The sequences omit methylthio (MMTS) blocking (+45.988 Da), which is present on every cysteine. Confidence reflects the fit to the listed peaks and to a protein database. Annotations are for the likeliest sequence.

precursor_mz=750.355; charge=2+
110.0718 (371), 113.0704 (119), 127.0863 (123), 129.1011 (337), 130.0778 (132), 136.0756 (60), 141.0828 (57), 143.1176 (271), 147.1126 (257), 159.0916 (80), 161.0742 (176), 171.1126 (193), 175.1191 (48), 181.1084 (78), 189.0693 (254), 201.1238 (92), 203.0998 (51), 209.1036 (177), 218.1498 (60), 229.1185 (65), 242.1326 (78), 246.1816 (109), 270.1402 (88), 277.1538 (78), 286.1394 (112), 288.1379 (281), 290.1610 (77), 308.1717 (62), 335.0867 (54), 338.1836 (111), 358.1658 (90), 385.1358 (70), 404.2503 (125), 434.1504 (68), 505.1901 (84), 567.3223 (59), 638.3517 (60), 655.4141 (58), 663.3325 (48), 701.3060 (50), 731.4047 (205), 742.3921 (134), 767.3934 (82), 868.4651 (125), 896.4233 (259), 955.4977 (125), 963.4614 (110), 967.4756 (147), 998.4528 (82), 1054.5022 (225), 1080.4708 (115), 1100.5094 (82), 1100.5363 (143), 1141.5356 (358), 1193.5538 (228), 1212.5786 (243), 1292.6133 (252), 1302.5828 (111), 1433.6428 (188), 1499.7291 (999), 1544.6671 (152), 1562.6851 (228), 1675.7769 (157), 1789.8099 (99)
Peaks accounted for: 129.1011: y1-H2O; 136.0756: imm. Y; 147.1126: y1; 161.0742: a2; 189.0693: b2; 201.1238: y2-NH3; 218.1498: y2; 288.1379: b3; 404.2503: y4; 638.3517: y6; 767.3934: y7; 967.4756: y9; 1054.5022: y10; 1141.5356: y11; 1212.5786: y12
Proposed peptides:
- GMVASSAEEAYSVAK, probability 0.99
Chemical formula: C63H102N16O24S
Matched intensity: 29%
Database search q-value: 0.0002
Observed mass: 1498.695 Da
Stretches of unproven order: G1-M2, A7-E8, A10-Y11, S12-V13

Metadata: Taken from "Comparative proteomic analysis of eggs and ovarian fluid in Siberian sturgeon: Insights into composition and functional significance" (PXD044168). The sample is from Acipenser baerii. The protease used was trypsin. MS used: Orbitrap Exploris 480.